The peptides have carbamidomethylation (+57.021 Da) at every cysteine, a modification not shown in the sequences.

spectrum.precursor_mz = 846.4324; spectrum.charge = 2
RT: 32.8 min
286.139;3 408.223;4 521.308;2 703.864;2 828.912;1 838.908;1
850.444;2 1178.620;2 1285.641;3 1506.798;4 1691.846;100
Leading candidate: GEVIDEAKEAELFNK
How sure: 90%
Formula: C74H118N18O27; Calculated mass: 1690.8414 Da; Matched intensity: 92%; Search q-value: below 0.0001; Source protein: Acetyl-CoA carboxylase, carboxyltransferase component (SAMN05444388_105291, A0A1M7BET7)
Labelled peaks: 286.139 [b3], 408.223 [y3], 521.308 [y4], 703.864 [y12++], 850.444 [y7], 1178.620 [y10], 1691.846 [prec]

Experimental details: In terms of species, the sample is from Flavobacterium johnsoniae. The peptides come from proteins digested with trypsin. Note that the instrument was timsTOF Pro.